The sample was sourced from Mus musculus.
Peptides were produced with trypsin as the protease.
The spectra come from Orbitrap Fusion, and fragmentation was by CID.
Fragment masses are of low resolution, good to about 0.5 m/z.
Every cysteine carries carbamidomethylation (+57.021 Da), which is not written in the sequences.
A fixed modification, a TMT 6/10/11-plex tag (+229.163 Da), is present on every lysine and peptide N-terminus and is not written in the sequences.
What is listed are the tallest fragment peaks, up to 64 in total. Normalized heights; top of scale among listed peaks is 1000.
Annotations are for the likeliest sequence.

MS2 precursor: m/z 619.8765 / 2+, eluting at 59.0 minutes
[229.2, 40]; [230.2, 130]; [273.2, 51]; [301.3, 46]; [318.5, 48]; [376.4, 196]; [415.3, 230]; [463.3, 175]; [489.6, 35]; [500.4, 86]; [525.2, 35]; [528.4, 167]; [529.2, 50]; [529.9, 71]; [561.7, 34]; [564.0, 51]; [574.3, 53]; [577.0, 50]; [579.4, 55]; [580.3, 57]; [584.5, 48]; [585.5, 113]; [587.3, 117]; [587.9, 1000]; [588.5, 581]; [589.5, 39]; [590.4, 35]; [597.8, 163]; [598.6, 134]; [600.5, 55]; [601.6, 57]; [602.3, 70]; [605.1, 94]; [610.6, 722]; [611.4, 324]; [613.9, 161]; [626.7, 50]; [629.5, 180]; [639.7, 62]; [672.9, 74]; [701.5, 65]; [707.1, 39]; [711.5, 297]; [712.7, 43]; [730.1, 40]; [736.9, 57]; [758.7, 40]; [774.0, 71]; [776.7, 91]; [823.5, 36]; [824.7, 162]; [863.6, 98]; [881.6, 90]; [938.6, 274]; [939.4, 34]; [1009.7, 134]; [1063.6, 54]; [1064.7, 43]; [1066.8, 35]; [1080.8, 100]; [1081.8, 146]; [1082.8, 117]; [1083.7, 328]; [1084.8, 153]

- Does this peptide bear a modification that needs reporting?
  No, there is none to report.

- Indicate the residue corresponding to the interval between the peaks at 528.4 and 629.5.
  Between the peaks lies a gap of 101.1, matching threonine (T), for which the residue mass is 101.0.

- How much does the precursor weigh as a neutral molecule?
  1237.738 Da. Working: subtract the proton mass 1.00728 from the m/z, then multiply by 2.

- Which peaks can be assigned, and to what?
  y1 376.4, y2 463.3, y4 711.5, y5 824.7, y6 938.6, b1 301.3, b2 415.3, b3 528.4, b4 629.5, b5 776.7, b6 863.6, b5-H2O 758.7, a1 273.2, a3 500.4, b3 M+1 529.2, y4 M+1 712.7, y6 M+1 939.4

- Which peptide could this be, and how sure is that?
  ANLTFSK, 99%

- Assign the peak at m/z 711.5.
  The peak at m/z 711.5 comes from y4, that is, the last 4 residues (TFSK), charge 1+.

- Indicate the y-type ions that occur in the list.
  y1, y2, y4, y5 and y6.

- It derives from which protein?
  UAP56-interacting factor (Fyttd1, Q91Z49), residues 302 to 308.

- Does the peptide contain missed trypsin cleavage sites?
  Zero missed sites.